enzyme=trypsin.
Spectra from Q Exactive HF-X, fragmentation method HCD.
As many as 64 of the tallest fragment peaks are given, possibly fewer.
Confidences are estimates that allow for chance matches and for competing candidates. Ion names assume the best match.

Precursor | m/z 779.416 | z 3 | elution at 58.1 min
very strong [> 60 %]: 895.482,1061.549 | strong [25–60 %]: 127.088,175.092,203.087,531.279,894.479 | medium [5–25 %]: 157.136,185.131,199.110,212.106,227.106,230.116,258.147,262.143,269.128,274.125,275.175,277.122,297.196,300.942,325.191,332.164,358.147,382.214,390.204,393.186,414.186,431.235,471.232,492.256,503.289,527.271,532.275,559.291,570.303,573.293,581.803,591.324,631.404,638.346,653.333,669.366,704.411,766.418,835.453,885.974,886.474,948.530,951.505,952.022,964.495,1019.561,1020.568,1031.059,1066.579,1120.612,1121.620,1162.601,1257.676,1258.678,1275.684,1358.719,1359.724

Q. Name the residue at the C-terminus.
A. Lysine (K)

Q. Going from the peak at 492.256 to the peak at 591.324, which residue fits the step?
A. Gap of 99.068 observed, consistent with residue mass 99.068 for valine (V).

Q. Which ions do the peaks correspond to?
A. 157.14 [a2], 185.13 [b2], 262.14 [y2], 269.13 [internal-GPN], 325.19 [internal-PNL], 358.15 [internal-PEM], 382.21 [internal-GPNL], 393.19 [y3], 471.23 [internal-LPEM], 492.26 [y4], 531.28 [y9(2+)], 570.30 [internal-PEMLV], 573.29 [b11-17(2+)], 581.80 [b11(2+)], 591.32 [y5], 638.35 [b12(2+)], 653.33 [b6], 704.41 [y6], 766.42 [b7], 835.45 [y7], 894.48 [b8], 951.51 [b9], 964.50 [y8], 1061.55 [y9], 1162.60 [b11], 1257.68 [b12-18], 1258.68 [b12-18 M+1], 1275.68 [b12]

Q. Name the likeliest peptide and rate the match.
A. IATTHEIQGPNLPEMLVVMDK
Estimated confidence: very strong
Other candidates: none

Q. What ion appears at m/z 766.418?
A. It is b7 at m/z 766.418: the first 7 residues (IATTHEI), charge 1+.

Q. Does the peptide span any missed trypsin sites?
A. No site was missed.

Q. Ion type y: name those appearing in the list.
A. y2, y3, y4, y5, y6, y7, y8 and y9.

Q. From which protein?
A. Glutamate--tRNA ligase (gltX, A0AB35G0R2, Leuconostoc gelidum), residues 462 to 482; it is shared, with other genes numbering 1.